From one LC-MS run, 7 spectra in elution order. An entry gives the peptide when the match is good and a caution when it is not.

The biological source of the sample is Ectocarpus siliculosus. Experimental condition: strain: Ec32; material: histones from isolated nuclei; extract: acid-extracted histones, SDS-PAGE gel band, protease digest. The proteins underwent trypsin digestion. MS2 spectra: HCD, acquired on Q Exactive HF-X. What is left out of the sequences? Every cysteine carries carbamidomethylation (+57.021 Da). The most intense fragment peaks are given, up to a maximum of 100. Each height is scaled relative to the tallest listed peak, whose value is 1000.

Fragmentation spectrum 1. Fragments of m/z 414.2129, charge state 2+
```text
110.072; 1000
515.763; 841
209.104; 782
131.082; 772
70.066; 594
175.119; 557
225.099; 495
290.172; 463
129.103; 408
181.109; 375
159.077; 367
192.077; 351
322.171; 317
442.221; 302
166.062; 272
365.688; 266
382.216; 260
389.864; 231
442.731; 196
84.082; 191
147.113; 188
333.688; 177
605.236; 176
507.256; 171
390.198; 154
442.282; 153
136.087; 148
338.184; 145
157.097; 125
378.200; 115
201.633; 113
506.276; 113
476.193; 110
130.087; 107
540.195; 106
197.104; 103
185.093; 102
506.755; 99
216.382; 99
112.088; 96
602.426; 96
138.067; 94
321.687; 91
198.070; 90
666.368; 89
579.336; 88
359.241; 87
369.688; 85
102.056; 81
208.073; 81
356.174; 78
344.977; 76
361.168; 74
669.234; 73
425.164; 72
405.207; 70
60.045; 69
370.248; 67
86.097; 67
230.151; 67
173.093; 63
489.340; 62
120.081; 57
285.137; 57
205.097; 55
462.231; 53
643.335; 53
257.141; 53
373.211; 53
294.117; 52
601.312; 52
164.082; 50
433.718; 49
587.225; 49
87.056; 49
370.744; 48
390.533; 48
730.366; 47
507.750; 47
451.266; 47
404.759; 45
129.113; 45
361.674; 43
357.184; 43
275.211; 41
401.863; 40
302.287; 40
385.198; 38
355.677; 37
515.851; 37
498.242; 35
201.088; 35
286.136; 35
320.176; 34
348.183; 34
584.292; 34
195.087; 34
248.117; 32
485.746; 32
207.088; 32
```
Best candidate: PSHM[+15.9949]AIR
ID confidence: 0.60
Ion assignments: 60.05 = immonium S; 70.07 = immonium P; 86.10 = immonium L/I; 110.07 = immonium H; 112.09 = immonium R-NH3; 129.11 = immonium R; 157.10 = a2; 175.12 = y1; 185.09 = b2; 290.17 = y5-CH4SO²⁺; 322.17 = y5²⁺; 333.69 = y6-CH4SO²⁺; 359.24 = y3; 365.69 = y6²⁺; 382.22 = precursor-CH4SO²⁺; 405.21 = precursor-H2O²⁺; 506.28 = y4; 579.34 = y5-CH4SO; 643.34 = y5; 666.37 = y6-CH4SO; 730.37 = y6

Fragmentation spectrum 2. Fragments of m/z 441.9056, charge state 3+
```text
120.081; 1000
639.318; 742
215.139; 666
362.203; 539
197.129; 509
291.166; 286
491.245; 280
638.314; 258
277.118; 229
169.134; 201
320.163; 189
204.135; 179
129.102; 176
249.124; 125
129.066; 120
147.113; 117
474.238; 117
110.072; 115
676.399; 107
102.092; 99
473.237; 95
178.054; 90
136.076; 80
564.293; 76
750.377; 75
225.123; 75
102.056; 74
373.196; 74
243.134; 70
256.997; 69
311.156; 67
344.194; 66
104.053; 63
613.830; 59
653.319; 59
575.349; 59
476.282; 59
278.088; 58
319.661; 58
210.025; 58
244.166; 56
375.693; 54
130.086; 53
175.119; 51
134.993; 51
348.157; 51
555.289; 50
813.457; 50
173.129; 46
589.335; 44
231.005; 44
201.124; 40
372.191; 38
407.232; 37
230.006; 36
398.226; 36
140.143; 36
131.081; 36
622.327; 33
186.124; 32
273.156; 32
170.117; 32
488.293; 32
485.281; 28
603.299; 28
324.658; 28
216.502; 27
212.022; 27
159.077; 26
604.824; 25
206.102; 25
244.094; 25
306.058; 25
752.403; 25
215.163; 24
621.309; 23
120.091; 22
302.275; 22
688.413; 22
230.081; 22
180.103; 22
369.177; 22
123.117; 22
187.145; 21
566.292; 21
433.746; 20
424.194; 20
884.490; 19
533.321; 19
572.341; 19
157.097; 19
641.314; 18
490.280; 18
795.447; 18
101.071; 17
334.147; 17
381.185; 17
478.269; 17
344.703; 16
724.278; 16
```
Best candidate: PVGDAAHTVTISR
ID confidence: 0.99
Ion assignments: 110.07 = immonium H; 169.13 = a2; 175.12 = y1; 197.13 = b2; 324.66 = b7²⁺; 369.18 = b4; 398.23 = y7-H2O²⁺; 407.23 = y7²⁺; 433.75 = y8-H2O²⁺; 476.28 = y4; 478.27 = y9²⁺; 555.29 = y11-H2O²⁺; 564.29 = y11²⁺; 566.29 = b12-H2O²⁺; 575.35 = y5; 604.82 = y12-H2O²⁺; 613.83 = y12²⁺; 676.40 = y6; 795.45 = y7-H2O; 813.46 = y7; 884.49 = y8

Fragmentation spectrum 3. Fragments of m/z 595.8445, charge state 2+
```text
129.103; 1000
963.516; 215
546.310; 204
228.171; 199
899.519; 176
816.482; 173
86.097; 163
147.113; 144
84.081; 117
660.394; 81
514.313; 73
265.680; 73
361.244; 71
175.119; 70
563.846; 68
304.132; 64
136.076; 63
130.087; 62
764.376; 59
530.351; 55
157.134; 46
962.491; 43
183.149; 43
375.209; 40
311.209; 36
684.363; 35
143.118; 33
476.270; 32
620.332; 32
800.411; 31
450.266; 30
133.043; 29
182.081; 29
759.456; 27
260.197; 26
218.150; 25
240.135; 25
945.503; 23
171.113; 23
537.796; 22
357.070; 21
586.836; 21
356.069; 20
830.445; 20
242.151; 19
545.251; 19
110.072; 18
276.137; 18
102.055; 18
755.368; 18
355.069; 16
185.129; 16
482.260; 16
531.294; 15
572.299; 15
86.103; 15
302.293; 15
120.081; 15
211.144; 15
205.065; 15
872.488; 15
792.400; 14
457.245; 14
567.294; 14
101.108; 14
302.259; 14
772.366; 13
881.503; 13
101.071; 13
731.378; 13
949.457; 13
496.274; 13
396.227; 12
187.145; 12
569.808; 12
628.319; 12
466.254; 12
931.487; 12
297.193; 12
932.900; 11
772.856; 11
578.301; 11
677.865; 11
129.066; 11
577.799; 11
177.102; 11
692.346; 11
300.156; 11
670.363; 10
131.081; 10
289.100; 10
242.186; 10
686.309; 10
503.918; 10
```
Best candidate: VKM[+15.9949]GVLADTLK
ID confidence: 0.99
Ion assignments: 84.08 = immonium K-NH3; 86.10 = immonium L/I; 101.11 = immonium K; 129.10 = y1-H2O; 130.09 = y1-NH3; 147.11 = y1; 211.14 = b2-NH3; 228.17 = b2; 242.19 = y2-H2O; 260.20 = y2; 300.16 = internal LAD; 304.13 = internal M[+15.9949]GV; 311.21 = b3-CH4SO; 361.24 = y3; 375.21 = b3; 450.27 = y9-CH4SO²⁺; 457.25 = b9-H2O²⁺; 466.25 = b9²⁺; 476.27 = y4; 482.26 = y9²⁺; 514.31 = y10-CH4SO²⁺; 531.29 = b5; 537.80 = y10-NH3²⁺; 546.31 = y10²⁺; 563.85 = precursor-CH4SO²⁺; 586.84 = precursor-H2O²⁺; 660.39 = y6; 759.46 = y7; 816.48 = y8; 830.45 = b8; 899.52 = y9-CH4SO; 931.49 = b9; 945.50 = y9-H2O; 963.52 = y9

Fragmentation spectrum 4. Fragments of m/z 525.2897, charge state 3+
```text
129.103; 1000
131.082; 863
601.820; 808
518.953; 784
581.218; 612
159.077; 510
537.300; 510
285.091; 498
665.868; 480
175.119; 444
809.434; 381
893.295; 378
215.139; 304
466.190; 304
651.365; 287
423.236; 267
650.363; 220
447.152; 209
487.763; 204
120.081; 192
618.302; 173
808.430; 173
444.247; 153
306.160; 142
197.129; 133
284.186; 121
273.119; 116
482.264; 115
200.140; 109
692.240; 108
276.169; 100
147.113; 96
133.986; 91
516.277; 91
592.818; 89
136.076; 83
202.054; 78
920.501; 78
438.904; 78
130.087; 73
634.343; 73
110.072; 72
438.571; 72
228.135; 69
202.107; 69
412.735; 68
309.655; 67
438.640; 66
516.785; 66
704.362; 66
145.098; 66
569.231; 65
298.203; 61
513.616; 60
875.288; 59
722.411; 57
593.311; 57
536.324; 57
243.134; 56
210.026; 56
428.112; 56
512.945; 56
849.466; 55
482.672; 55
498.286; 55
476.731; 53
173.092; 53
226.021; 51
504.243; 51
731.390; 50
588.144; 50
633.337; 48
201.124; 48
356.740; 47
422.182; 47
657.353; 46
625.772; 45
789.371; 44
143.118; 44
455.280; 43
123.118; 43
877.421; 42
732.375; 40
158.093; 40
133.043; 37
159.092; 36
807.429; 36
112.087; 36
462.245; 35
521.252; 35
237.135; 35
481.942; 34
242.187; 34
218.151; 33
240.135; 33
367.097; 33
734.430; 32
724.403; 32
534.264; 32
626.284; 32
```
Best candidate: ELKEVSRLPVSCR as its M+1 isotope
ID confidence: 0.99
Ion assignments: 112.09 = immonium R-NH3; 133.04 = immonium C(cam); 158.09 = y1-NH3; 175.12 = y1; 215.14 = a2; 243.13 = b2; 309.66 = y5²⁺; 412.74 = b7-H2O²⁺; 422.18 = y3; 444.25 = y7²⁺; 481.94 = y12³⁺; 482.26 = b4-H2O; 487.76 = y8²⁺; 518.95 = precursor-H2O³⁺; 521.25 = y4; 537.30 = y9²⁺; 592.82 = y10-H2O²⁺; 593.31 = y10-NH3²⁺; 601.82 = y10²⁺; 618.30 = y5; 657.35 = y11-NH3²⁺; 665.87 = y11²⁺; 722.41 = y12²⁺; 731.39 = y6

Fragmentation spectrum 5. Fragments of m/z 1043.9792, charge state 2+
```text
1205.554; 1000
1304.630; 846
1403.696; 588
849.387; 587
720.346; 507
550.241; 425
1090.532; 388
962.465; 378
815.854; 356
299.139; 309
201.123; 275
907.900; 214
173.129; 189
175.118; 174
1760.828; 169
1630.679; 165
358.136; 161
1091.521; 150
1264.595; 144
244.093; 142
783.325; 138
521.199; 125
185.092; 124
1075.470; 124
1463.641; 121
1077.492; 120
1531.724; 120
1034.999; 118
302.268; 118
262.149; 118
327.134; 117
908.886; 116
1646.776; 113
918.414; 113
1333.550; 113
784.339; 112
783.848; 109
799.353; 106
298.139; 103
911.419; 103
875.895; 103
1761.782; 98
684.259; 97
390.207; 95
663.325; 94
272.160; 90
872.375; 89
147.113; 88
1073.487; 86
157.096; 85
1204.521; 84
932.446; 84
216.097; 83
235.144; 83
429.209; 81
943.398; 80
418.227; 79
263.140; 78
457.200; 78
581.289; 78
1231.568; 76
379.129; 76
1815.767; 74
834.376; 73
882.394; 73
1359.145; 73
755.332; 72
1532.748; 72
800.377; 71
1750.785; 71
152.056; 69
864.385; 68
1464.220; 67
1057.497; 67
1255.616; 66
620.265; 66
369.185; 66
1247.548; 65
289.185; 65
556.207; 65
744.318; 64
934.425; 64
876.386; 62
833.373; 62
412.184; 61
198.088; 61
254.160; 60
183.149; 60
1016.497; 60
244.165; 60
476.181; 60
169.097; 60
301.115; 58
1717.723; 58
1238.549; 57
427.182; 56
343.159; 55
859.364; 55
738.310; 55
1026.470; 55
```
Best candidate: YYGGN[+0.9840]QVVDQIEGLCQSR
ID confidence: 0.95
Alternative assignments: YYGGNQ[+0.9840]VVDQIEGLCQSR (confidence 0.05)
Ion assignments, assuming the first: 175.12 = y1; 198.09 = internal QS-H2O; 216.10 = internal QS; 244.09 = internal N[+0.9840]Q; 262.15 = y2; 299.14 = a2; 301.12 = internal GN[+0.9840]Q; 327.13 = b2; 343.16 = internal N[+0.9840]QV; 358.14 = internal GGN[+0.9840]Q; 390.21 = y3; 550.24 = y4; 556.21 = b5; 663.33 = y5; 684.26 = b6; 720.35 = y6; 755.33 = a7; 783.33 = b7; 849.39 = y7; 864.39 = b8-H2O; 882.39 = b8; 962.47 = y8; 1073.49 = y9-NH3; 1090.53 = y9; 1205.55 = y10; 1238.55 = b11; 1304.63 = y11; 1403.70 = y12; 1531.72 = y13; 1646.78 = y14; 1760.83 = y16

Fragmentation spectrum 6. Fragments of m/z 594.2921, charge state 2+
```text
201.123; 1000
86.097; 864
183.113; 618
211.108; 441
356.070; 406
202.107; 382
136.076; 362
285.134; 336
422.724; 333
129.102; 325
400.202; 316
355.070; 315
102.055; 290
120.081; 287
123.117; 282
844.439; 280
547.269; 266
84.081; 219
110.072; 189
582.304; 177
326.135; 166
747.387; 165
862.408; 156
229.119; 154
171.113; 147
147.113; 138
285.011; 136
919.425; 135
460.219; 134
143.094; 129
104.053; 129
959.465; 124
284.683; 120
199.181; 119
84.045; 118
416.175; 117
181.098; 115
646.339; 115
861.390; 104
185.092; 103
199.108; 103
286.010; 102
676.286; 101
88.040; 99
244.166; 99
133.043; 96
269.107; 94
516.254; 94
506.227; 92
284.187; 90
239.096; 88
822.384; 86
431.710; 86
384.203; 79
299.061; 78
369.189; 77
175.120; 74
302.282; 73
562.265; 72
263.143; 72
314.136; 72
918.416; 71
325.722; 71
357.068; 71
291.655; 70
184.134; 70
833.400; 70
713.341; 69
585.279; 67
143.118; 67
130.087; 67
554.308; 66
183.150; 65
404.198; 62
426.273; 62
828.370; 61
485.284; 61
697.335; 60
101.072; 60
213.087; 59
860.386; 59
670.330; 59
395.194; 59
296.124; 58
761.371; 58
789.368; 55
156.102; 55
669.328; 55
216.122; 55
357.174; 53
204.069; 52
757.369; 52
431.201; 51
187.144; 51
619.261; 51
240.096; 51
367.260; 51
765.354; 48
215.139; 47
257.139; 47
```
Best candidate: EVDPTVFHML
ID confidence: 0.99
Ion assignments: 84.05 = immonium E-H2O; 86.10 = immonium L/I; 88.04 = immonium D; 102.06 = a1; 104.05 = immonium M; 110.07 = immonium H; 120.08 = immonium F; 201.12 = a2; 211.11 = b2-H2O; 229.12 = b2; 263.14 = y2; 296.12 = internal DPT-H2O; 314.14 = internal DPT; 326.14 = b3-H2O; 384.20 = internal VFH; 400.20 = y3; 416.18 = internal FHM; 422.72 = y7²⁺; 547.27 = y4; 582.30 = internal PTVFH; 646.34 = y5; 713.34 = internal PTVFHM; 747.39 = y6; 844.44 = y7; 959.47 = y8

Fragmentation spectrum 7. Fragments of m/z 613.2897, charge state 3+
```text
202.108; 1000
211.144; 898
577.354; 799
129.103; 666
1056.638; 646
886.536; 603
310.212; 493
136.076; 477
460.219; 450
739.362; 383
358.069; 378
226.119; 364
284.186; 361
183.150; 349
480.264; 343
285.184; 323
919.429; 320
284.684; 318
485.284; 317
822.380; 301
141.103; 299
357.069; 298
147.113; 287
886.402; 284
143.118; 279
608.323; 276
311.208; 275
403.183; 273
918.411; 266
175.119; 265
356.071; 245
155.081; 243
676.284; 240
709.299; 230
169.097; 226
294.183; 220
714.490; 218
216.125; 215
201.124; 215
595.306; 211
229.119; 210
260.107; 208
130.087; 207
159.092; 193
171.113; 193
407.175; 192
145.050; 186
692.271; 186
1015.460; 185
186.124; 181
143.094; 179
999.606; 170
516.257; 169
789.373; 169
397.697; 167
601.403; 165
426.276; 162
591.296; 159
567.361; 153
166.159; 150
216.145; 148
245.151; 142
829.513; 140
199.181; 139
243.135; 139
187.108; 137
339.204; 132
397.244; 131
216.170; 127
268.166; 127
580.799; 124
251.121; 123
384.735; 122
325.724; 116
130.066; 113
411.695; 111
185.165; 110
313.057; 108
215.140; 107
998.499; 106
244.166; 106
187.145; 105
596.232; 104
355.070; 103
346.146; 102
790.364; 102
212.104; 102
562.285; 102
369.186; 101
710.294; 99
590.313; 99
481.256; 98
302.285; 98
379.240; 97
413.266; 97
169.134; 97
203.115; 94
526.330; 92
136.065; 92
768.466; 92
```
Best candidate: GKYMDNLEFMQWFK as its M+1 isotope
ID confidence: 0.99
Ion assignments: 129.10 = y1-H2O; 130.09 = y1-NH3; 136.08 = immonium Y; 147.11 = y1; 159.09 = immonium W; 169.10 = b2-NH3; 186.12 = b2; 294.18 = y2; 346.15 = b6-H2O²⁺; 403.18 = b7-NH3²⁺; 411.70 = b7²⁺; 480.26 = y3; 590.31 = y4-H2O; 591.30 = y4-NH3; 608.32 = y4; 692.27 = b6-NH3; 709.30 = b6; 739.36 = y5; 822.38 = b7; 1015.46 = y7